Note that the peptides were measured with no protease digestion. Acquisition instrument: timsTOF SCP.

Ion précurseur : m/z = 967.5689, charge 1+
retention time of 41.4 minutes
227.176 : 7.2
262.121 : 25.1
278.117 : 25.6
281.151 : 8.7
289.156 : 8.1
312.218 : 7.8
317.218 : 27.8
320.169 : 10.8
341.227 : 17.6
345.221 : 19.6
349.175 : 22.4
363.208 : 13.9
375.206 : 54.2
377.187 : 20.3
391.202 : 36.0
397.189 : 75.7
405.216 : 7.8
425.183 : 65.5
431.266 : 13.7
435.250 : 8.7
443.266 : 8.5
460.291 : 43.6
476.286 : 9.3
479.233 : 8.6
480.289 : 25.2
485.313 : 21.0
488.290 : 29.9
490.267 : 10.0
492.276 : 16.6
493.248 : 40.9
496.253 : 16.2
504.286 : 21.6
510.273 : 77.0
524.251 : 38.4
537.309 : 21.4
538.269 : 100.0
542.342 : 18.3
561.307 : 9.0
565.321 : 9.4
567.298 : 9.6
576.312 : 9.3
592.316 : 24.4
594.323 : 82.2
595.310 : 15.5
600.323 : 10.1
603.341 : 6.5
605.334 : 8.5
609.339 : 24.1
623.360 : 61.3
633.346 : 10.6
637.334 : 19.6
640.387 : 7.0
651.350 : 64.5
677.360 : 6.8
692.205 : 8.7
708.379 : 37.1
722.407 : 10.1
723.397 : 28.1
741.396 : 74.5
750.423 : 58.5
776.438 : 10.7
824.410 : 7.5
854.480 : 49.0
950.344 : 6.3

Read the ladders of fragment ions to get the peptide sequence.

At charge 1+, a precursor m/z of 967.5689 gives a neutral mass of 966.562 Da.

y series from the C-terminal end, starting value H2O + H+ (19.018):
y? 317.218: +298.200 = an unread stretch
y? 480.289: +163.071 = Y
y? 537.309: +57.020 = G
y? 594.323: +57.014 = G
y? 741.396: +147.073 = F
y? 854.480: +113.084 = L/I
Going from the last y ion to the whole peptide (MH+): 113.09 = L/I

The b-ion series, read from the N-terminus, with a start of 1.007 (one proton):
b2 227.176: +226.169 = possibly L/I + L/I
b4 431.266: +204.090 = a gap that fits F + G (order open)
b5 488.290: +57.024 = G
b6 651.350: +163.060 = Y
b7 750.423: +99.073 = V
Going from the last b ion to the whole peptide (MH+ minus water): 199.14 = a gap that fits A + K (order open)

Result: LLFGGYV[199.14 Da], incomplete where a mass is shown. Leu and Ile weigh the same, so both are written L.

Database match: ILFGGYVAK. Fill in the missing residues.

199.14: AK, 199.132 by calculation
Calculated mass 966.554 Da; observed 966.562 Da.

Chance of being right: 99%
What each peak is: 594.323 -> y6, 741.396 -> y7, 425.183 -> internal FGGY, 651.350 -> b6, 623.360 -> a6, 750.423 -> b7, 375.206 -> internal LFGG, 854.480 -> y8, 460.291 -> a5, 391.202 -> internal GYVA, 488.290 -> b5, 317.218 -> y3, 278.117 -> internal GGY, 480.289 -> y4, 262.121 -> internal FGG, 537.309 -> y5, 377.187 -> internal GGYV, 431.266 -> b4, 633.346 -> b6-H2O, 227.176 -> b2